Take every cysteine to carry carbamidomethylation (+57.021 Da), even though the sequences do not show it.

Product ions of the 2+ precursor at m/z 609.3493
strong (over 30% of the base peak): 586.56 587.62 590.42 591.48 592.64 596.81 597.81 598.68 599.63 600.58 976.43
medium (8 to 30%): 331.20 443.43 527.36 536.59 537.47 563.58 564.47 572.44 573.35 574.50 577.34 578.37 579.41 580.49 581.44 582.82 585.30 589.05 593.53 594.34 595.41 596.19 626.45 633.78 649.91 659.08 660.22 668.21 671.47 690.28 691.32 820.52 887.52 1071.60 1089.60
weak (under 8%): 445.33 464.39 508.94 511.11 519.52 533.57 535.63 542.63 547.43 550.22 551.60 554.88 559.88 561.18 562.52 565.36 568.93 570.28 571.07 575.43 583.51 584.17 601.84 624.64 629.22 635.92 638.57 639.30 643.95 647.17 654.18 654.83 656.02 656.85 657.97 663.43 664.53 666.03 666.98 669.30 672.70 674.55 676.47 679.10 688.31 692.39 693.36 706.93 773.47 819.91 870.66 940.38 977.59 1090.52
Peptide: KLGVEVFNPSK
How sure: firm
Other possibilities: n/a
Modified residues: none
Precursor error: +2.0 ppm
Share of listed intensity explained: 13%
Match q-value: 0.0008
From protein: (R,R)-butanediol dehydrogenase (BDH1, P39714)
Location: 232-242
Organism: Saccharomyces cerevisiae
Ions assigned: 331.20 (y3) | 445.33 (y4) | 527.36 (b5) | 626.45 (b6) | 691.32 (y6) | 692.39 (y6 iso1) | 773.47 (b7) | 820.52 (y7) | 887.52 (b8) | 976.43 (y9) | 977.59 (y9 iso1) | 1071.60 (b10) | 1089.60 (y10) | 1090.52 (y10 iso1)

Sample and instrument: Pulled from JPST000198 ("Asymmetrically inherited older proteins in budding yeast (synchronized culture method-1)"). The analysed material came from Saccharomyces cerevisiae. Sample details: material: daughter cells; treatment: alpha-factor synchronization; time: one cell cycle after G1 release; fraction: fraction 22. Enzyme: trypsin. MS used: LTQ Orbitrap. Fragment m/z values are accurate only to about 0.5.